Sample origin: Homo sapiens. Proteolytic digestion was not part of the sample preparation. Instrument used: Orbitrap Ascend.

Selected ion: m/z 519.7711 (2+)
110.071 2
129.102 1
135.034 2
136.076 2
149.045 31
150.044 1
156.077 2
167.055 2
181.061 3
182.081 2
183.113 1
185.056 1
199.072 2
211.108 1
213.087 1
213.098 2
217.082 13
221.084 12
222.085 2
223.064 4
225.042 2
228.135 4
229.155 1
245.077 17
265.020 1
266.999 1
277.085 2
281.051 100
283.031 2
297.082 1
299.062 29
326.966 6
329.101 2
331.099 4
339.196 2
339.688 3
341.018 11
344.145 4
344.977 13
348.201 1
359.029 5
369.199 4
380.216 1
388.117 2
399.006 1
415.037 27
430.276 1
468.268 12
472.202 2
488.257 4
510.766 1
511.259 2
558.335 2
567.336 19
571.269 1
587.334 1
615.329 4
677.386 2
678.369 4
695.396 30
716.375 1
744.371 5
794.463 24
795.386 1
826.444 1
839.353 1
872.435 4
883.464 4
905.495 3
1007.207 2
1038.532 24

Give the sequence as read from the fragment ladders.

Precursor neutral mass is 1037.528 Da (m/z 519.7711, charge state 2+).

Here is the y series, read from the C-terminus and starting from water plus a proton (19.018):
y1 156.077: +137.059 = H
y2 213.098: +57.021 = G
y3 369.199: +156.101 = R
y4 468.268: +99.069 = V
y5 567.336: +99.068 = V
y6 695.396: +128.060 = Q
y7 794.463: +99.067 = V
Last y ion to whole peptide (MH+): 244.07 = a gap, perhaps D + E, or M(+15.99) + P

b-ion ladder, read starting at the N-terminus, from a single proton (1.007):
b2 245.077: +244.070 = a gap, perhaps D + E, or M(+15.99) + P
b3 344.145: +99.068 = V
b4 472.202: +128.057 = Q
b5 571.269: +99.067 = V
b7 826.444: +255.175 = a gap, perhaps R + V
b8 883.464: +57.020 = G
Mass difference, last b ion to MH+ minus H2O: 137.06 = H

Combined: [244.070]VQVVRGH. These steps give only the mass of each gap.

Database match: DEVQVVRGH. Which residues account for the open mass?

DE weighs 244.070, for the gap of 244.070.
The peptide's calculated mass is 1037.525 Da.

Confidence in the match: 99%
Fragment matches:
110.071	Imm-H
156.077	y1
213.098	y2
217.082	a2
245.077	b2
339.688	y6-NH3(2+)
344.145	b3
348.201	y6(2+)
369.199	y3
468.268	y4
472.202	b4
510.766	parent-H2O(2+)
511.259	parent-NH3(2+)
567.336	y5
571.269	b5
678.369	y6-NH3
695.396	y6
794.463	y7
826.444	b7
883.464	b8
905.495	y8-H2O
1038.532	parent